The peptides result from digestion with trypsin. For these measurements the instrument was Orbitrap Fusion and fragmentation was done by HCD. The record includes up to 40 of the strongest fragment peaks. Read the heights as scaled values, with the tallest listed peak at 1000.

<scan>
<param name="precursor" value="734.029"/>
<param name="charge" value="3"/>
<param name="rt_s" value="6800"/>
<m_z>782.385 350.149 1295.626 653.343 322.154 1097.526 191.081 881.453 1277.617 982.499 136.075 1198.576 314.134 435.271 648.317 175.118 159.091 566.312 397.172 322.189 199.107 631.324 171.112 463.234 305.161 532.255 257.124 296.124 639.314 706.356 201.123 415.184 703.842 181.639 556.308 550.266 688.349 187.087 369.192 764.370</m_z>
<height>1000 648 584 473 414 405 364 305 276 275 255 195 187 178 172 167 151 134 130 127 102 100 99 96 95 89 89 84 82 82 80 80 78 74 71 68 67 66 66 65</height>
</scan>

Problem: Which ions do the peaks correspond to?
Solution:
- y1 +R, 175.118
- y2 +F, 322.189
- y3 +L, 435.271
- y4 +M, 566.312
- y5 +S, 653.343
- y6 +E, 782.385
- y7 +V, 881.453
- y8 +T, 982.499
- y9 +D, 1097.526
- y10 +T, 1198.576
- y11 +P, 1295.626
- y11^2, 648.317
- b2 +YW, 350.149
- b3 +L, 463.234
- b4 +S, 550.266
- b6 +VG, 706.356
- y2-NH3, 305.161
- y6-H2O, 764.370
- y11-H2O, 1277.617
- y11-H2O^2, 639.314
- b4-H2O, 532.255
- b5-H2O, 631.324
- b6-H2O, 688.349
- a2, 322.154
- PT-CO internal, 171.112
- PT internal, 199.107
- LS internal, 201.123
- GAQ internal, 257.124
- PTD-H2O internal, 296.124
- PTD internal, 314.134
- PTDT internal, 415.184
- imm(Y), 136.075
- imm(W), 159.091

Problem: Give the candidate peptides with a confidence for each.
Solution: YWLSVGAQPTDTVESMLFR (confidence 0.99)

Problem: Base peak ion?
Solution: m/z 782.385 is labelled y6, which refers to the last 6 residues (ESMLFR), charge 1+.